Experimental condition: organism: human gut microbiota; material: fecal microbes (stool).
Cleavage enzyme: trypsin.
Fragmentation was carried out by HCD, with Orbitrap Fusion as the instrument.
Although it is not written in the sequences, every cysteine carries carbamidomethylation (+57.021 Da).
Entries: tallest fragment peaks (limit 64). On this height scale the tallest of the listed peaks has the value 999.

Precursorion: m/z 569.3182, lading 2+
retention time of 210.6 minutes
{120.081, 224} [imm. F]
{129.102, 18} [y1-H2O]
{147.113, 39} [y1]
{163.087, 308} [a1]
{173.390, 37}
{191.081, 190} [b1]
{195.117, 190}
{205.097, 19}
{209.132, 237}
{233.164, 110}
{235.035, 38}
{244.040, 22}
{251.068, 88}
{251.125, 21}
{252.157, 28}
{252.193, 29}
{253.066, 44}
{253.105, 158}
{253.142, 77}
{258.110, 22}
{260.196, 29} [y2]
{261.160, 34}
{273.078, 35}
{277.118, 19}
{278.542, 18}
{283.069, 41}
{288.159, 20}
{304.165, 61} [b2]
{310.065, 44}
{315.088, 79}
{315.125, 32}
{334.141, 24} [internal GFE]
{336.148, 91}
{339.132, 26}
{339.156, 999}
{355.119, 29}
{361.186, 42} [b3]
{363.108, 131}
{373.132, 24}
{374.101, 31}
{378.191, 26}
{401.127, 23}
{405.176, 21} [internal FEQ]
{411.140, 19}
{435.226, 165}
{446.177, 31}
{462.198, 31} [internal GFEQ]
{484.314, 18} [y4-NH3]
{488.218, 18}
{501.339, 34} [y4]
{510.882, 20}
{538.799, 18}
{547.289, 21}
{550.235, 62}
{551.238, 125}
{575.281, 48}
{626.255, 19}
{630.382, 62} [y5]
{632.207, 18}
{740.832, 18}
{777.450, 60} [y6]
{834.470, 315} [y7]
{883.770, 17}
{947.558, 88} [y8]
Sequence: [Carbamyl]-FLGFEQILK
Confidence: probable
Modifications: carbamylation on the N-terminus; Molecular formula: C55H84N12O14; Precursor mass error: -1.0 ppm; Bonds covered: 7 of 8; Precursor neutral mass: 1136.622 Da